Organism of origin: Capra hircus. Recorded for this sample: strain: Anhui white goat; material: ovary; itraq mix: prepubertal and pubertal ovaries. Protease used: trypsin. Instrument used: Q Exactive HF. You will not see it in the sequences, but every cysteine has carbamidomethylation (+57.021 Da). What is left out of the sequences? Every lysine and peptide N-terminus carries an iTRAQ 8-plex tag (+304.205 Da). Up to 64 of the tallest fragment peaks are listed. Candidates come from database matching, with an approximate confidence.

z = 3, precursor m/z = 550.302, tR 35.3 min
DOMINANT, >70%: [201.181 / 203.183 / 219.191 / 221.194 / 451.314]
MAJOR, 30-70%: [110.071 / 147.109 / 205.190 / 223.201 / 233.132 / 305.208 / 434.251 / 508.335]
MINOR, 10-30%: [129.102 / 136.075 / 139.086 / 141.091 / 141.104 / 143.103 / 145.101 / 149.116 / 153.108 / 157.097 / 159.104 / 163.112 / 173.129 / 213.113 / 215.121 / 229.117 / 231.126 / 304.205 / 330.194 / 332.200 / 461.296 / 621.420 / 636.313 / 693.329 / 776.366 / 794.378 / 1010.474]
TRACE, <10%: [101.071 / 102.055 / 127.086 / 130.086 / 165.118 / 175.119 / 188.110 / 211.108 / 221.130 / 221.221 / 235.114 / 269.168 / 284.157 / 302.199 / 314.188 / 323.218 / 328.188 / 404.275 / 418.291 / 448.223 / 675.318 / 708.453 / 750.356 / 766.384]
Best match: EDSGTFSLGK
How sure: 99%
Other contenders: n/a
Formula: C58[13C]14H117N17[15N]2O24 | Theoretical neutral mass: 1647.8929 Da | Explained intensity: 26% | Cleavages seen: 8 of 9
Peak annotations: 451.314 is y1, 508.335 is y2, 621.420 is y3, 708.453 is y4, 434.251 is b1, 636.313 is b3, 693.329 is b4, 794.378 is b5, 675.318 is b4-18, 776.366 is b5-18, 1010.474 is b7-18, 766.384 is a5, 102.055 is imm(E), 305.208 is intact tag